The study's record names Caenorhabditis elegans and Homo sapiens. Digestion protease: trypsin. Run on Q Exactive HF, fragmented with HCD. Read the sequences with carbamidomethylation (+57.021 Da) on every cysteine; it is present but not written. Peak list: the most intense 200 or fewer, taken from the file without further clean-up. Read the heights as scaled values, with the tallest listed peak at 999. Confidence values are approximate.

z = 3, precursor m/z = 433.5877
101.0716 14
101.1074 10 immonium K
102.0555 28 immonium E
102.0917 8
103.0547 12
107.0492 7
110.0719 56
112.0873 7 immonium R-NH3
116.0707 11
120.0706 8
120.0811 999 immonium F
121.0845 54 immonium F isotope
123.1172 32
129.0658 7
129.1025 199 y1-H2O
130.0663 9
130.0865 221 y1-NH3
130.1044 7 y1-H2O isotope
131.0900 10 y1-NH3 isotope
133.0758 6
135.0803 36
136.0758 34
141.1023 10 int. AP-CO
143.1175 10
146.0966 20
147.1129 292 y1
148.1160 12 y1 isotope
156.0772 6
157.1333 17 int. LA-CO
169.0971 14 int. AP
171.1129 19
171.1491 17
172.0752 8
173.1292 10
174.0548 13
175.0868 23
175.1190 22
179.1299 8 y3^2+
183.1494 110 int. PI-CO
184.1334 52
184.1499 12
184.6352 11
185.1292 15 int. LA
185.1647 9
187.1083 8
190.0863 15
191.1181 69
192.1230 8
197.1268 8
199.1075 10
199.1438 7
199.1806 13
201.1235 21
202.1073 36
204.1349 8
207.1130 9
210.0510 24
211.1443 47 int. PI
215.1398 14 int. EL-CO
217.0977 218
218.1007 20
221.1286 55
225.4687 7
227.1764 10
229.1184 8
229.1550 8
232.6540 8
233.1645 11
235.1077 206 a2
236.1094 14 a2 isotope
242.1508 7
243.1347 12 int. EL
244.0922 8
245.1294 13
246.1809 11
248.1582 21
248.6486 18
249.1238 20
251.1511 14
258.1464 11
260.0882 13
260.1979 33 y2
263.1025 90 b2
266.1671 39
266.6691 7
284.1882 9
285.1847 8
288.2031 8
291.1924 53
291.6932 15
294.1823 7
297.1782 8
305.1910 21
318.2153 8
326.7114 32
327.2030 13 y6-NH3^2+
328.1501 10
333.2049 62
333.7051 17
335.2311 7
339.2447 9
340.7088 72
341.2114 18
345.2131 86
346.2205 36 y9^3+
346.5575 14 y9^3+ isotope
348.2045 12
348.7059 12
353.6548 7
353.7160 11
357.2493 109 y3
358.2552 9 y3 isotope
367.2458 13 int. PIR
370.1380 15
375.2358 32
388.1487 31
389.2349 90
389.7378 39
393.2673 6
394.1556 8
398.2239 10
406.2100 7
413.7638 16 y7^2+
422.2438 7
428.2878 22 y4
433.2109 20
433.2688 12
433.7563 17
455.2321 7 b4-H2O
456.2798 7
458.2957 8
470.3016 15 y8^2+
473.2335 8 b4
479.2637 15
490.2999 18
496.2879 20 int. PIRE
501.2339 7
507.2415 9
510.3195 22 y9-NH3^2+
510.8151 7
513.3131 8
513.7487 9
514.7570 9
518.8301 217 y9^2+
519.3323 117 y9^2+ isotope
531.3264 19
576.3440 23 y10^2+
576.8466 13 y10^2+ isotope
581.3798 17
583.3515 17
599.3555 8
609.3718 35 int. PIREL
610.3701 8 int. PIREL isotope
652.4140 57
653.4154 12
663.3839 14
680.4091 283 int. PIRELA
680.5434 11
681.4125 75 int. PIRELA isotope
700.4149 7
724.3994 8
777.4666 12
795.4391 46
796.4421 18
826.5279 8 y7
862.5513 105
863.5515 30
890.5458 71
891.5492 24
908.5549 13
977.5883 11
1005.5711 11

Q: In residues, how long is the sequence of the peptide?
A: Residues: 11.

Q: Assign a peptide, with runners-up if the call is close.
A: FDPIRELAPLK (secure)